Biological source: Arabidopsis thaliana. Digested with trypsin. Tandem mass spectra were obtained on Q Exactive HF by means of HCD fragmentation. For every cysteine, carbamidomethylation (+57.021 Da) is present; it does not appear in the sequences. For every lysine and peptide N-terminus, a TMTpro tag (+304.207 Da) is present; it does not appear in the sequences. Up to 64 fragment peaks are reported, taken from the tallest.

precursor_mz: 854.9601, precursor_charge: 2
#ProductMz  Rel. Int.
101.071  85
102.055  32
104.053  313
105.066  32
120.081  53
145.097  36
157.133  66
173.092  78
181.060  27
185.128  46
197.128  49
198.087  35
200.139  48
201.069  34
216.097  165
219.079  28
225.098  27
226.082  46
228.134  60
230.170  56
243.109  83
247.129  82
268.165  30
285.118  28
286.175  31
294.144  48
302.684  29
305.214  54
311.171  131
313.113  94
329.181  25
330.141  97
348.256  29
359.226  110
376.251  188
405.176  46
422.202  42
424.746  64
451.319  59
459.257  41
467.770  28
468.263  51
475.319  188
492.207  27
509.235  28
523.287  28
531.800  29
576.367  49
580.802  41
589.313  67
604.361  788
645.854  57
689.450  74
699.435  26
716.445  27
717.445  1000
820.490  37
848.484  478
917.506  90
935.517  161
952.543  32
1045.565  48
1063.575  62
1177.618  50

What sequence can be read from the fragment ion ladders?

The precursor is at m/z 854.9601, its charge is 2+, and its neutral mass is 1707.906 Da.

Series: b; read from: N-terminus; start: a proton (1.007):
b1 376.251: +375.244 = A with the terminal +304.21
b2 475.319: +99.068 = V
b3 604.361: +129.042 = E
b4 717.445: +113.084 = L/I
b5 848.484: +131.039 = M
b6 935.517: +87.033 = S
b7 1063.575: +128.058 = Q
b8 1177.618: +114.043 = N
MH+ - H2O - last b ion: 513.28 = residues not identified by this step

Putting the steps together: AVELMSQN[513.28]. This is not a full sequence. L is written for L/I.

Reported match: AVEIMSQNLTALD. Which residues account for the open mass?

Gap 513.28 -> LTALD (513.280)
Its calculated mass is 1707.904 Da, and the precursor gives 1707.906.

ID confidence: 99%
Fragment annotation: 101.07 is imm(Q); 102.06 is imm(E); 104.05 is imm(M); 145.10 is TA-CO internal; 157.13 is AL-CO internal; 173.09 is TA internal; 185.13 is AL internal; 198.09 is SQ-H2O internal; 200.14 is NL-CO internal; 201.07 is MS-H2O internal; 216.10 is SQ internal; 219.08 is MS internal; 228.13 is NL internal; 243.11 is QN internal; 247.13 is y2+; 268.17 is LTA-H2O internal; 286.18 is LTA internal; 305.21 is intact tag; 311.17 is NLT-H2O internal; 329.18 is NLT internal; 330.14 is SQN internal; 348.26 is a1+; 376.25 is b1+; 475.32 is b2+; 576.37 is a3+; 604.36 is b3+; 689.45 is a4+; 699.44 is b4-H2O+; 717.45 is b4+; 820.49 is a5+; 848.48 is b5+; 917.51 is b6-H2O+; 935.52 is b6+; 1045.57 is b7-H2O+; 1063.58 is b7+; 1177.62 is b8+